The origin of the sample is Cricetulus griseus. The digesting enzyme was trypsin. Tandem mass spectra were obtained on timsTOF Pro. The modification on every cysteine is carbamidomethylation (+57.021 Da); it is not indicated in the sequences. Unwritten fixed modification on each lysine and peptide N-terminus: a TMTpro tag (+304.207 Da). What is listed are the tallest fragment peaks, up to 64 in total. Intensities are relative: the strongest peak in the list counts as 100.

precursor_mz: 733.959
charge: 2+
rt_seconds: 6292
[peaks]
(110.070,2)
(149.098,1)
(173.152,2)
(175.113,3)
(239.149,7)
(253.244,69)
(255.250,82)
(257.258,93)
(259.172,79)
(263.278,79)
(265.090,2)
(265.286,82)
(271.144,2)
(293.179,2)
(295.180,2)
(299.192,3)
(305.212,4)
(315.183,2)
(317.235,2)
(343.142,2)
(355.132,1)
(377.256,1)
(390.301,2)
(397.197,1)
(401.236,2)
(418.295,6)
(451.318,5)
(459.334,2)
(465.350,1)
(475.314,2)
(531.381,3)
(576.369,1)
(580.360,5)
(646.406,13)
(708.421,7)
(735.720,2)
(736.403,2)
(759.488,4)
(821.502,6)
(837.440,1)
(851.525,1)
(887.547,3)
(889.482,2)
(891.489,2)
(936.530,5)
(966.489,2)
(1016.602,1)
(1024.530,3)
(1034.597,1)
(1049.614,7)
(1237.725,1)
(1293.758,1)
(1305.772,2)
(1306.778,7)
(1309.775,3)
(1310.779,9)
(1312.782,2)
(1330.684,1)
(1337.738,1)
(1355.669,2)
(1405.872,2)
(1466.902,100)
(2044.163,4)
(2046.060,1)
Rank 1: LLDIQEK [leaning, 65%] / IIDIQEK [doubtful, 20%]
I/L variants: identical fragment masses.
Assignments (top candidate):
1466.90 → prec
646.41 → b_3
708.42 → y_3
1049.61 → y_6
418.30 → b_1
821.50 → y_4
936.53 → y_5
580.36 → y_2
451.32 → y_1
759.49 → b_4
305.21 → intact tag
887.55 → b_5
531.38 → b_2
390.30 → a_1
1016.60 → b_6